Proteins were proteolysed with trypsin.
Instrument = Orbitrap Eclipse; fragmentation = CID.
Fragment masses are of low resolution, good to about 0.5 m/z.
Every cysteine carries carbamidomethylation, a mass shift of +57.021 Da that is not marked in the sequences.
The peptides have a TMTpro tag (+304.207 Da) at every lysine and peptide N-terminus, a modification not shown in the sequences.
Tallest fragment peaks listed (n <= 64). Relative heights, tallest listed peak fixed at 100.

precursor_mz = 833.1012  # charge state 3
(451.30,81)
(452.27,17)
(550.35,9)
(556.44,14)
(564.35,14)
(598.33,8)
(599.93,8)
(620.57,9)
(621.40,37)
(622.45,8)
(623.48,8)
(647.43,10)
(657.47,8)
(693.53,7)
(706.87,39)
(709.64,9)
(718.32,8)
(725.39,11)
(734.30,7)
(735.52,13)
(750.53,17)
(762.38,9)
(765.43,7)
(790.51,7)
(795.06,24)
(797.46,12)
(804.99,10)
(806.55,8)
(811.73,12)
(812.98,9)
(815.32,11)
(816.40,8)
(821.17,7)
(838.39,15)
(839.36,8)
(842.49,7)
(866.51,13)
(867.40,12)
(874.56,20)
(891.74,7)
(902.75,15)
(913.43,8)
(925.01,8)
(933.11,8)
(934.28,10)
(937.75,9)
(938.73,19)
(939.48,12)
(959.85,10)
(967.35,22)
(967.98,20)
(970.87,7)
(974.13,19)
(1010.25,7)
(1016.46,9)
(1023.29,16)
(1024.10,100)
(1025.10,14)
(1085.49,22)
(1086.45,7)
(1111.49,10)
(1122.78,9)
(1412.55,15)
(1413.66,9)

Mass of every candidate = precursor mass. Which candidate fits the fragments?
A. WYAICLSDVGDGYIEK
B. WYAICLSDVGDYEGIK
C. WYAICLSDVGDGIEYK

Final answer: B, WYAICLSDVGDYEGIK.

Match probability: 0.99
Assignments: 1024.10 [b15^2], 451.30 [y1], 706.87 [b9^2], 621.40 [y3], 1085.49 [y7], 967.35 [b14^2], 874.56 [b12^2], 750.53 [y11^2 or y4], 452.27 [y1 M+1], 838.39 [b4], 1412.55 [b9], 564.35 [y2], 556.44 [b6^2], 735.52 [b10^2], 725.39 [b3], 1111.49 [b6], 1413.66 [b9 M+1], 622.45 [y3 M+1], 599.93 [b7^2], 839.36 [b4 M+1], 657.47 [b8^2], 1086.45 [y7 M+1]